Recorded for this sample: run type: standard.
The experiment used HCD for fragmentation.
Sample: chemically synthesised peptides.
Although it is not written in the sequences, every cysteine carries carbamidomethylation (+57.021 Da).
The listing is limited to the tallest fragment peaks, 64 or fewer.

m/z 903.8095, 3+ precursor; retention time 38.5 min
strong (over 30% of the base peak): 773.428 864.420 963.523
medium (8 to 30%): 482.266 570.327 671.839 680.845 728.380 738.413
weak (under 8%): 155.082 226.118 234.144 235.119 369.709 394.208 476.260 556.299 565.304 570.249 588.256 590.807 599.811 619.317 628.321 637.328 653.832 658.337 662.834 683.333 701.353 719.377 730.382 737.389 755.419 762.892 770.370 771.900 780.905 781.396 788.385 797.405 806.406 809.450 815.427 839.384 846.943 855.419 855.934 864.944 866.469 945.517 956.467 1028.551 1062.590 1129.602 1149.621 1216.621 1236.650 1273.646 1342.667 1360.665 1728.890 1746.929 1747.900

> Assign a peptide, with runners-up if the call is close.
HPIQPSLPGTTSGSLSSVPGAPAPPAASK
Confidence in the match: confident, 99%

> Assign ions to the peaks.
963.523: y11 | 773.428: b7 | 570.327: y6 | 738.413: y8 | 482.266: y11^2+ | 671.839: b14-H2O^2+ | 728.380: b15-H2O^2+ | 680.845: b14^2+ | 755.419: b7-H2O | 226.118: int(QP) | 864.944: b18-H2O^2+ | 737.389: b15^2+ | 1236.650: y14 | 476.260: b4 | 628.321: b13-H2O^2+ | 1342.667: b14-H2O | 394.208: int(PGAPA) | 771.900: b16-H2O^2+ | 866.469: y10 | 1062.590: y12 | 1028.551: b10 | 780.905: b16^2+ | 235.119: b2 | 369.709: y8^2+ | 1129.602: b11 | 1149.621: y13 | 809.450: y9 | 1360.665: b14 | 945.517: y11-H2O | 599.811: b12-H2O^2+ | 155.082: int(PG) | 1273.646: b13 | 637.328: b13^2+ | 234.144: y2 | 1216.621: b12 | 565.304: b11^2+ | 1728.890: b18-H2O

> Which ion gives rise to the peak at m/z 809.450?
Peak at m/z 809.450, assigned y9: the last 9 residues (APAPPAASK), charge 1+.